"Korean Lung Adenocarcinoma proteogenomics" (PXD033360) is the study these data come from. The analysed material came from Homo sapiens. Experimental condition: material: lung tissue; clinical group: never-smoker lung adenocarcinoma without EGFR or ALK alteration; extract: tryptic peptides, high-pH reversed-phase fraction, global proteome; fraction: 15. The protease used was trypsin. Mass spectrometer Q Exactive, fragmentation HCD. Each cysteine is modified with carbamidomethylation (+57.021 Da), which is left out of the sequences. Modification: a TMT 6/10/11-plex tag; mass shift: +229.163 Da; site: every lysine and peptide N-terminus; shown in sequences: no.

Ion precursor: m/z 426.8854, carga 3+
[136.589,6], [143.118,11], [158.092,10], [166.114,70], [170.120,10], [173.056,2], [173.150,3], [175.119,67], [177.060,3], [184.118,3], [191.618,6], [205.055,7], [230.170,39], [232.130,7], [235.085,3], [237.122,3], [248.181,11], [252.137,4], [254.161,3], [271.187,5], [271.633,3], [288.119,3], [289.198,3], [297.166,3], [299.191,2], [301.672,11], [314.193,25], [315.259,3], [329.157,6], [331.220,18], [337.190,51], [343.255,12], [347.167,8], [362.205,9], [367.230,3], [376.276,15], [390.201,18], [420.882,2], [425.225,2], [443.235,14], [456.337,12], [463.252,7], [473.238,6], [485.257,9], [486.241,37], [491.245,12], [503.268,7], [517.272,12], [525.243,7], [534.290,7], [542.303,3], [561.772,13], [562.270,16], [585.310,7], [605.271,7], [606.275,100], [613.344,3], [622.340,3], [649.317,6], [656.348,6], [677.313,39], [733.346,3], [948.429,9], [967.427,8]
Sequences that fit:
1. CTDAVGDRR: 0.99
Mods: only the fixed ones
Precursor mass error: -0.4 ppm
Share of listed intensity explained: 70%
Cleavages seen: 7 of 8
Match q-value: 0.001
Residues the ladder does not order: G6-D7
Peak labels:
  158.092 y1-NH3
  166.114 y2 2+
  173.056 int GD
  175.119 y1
  230.170 tag ion
  252.137 y4 2+
  288.119 int TDA
  301.672 y5 2+
  314.193 y2-NH3
  329.157 int GDR
  331.220 y2
  337.190 y6 2+
  362.205 a1
  390.201 b1
  420.882 precursor-H2O 3+
  463.252 a2
  473.238 b2-H2O
  485.257 y4-H2O
  486.241 y4-NH3
  491.245 b2
  503.268 y4
  585.310 y5-NH3
  606.275 b3
  649.317 a4
  656.348 y6-NH3
  677.313 b4
  948.429 b7